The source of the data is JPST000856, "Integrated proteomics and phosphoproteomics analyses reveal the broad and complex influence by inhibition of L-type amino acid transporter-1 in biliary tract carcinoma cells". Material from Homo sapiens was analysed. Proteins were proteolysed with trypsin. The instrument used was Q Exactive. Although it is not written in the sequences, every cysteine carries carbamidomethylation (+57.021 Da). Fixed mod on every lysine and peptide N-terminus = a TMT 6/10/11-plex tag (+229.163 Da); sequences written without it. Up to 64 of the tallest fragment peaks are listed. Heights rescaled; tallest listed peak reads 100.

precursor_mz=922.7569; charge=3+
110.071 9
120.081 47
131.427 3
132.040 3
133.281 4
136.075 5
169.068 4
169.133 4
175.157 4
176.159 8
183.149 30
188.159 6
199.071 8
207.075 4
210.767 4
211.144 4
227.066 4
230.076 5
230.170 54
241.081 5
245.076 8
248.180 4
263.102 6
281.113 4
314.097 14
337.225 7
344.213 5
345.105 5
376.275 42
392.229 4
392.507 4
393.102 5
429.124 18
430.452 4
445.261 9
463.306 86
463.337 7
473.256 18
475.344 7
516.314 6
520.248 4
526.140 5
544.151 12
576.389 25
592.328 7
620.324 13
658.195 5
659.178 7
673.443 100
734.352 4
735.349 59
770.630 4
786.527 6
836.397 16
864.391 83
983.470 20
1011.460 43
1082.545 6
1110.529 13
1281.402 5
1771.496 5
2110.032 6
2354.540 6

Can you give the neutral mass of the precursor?
2765.249 Da, found by subtracting 1.00728 from the m/z and multiplying the difference by 3.

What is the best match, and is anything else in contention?
  GGEFDEFVNDDT(+79.97)DDDLPISK [99%]

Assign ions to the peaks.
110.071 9 ?
120.081 47 imm(F)
131.427 3 ?
132.040 3 ?
133.281 4 ?
136.075 5 ?
169.068 4 ?
169.133 4 ?
175.157 4 ?
176.159 8 ?
183.149 30 int(LP-CO)
188.159 6 ?
199.071 8 ?
207.075 4 ?
210.767 4 ?
211.144 4 int(LP)
227.066 4 int(DE-H2O)
230.076 5 int(ND)
230.170 54 tag ion
241.081 5 ?
245.076 8 int(DE)
248.180 4 ?
263.102 6 int(FD)
281.113 4 ?
314.097 14 ?
337.225 7 y4 2+
344.213 5 b2
345.105 5 int(NDD)
376.275 42 y1
392.229 4 ?
392.507 4 ?
393.102 5 ?
429.124 18 ?
430.452 4 ?
445.261 9 a3
463.306 86 y2
463.337 7 ?
473.256 18 b3
475.344 7 ?
516.314 6 ?
520.248 4 ?
526.140 5 ?
544.151 12 ?
576.389 25 y3
592.328 7 a4
620.324 13 b4
658.195 5 ?
659.178 7 ?
673.443 100 y4
734.352 4 ?
735.349 59 b5
770.630 4 ?
786.527 6 y5
836.397 16 a6
864.391 83 b6
983.470 20 a7
1011.460 43 b7
1082.545 6 ?
1110.529 13 b8
1281.402 5 ?
1771.496 5 ?
2110.032 6 ?
2354.540 6 ?

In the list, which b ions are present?
b2, b3, b4, b5, b6, b7 and b8.

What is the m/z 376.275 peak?
m/z 376.275: y1, the last residue (K), charge 1+.

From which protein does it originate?
RNA polymerase-associated protein CTR9 homolog (CTR9, Q6PD62), residues 914 to 933.

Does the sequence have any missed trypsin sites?
No missed cleavages.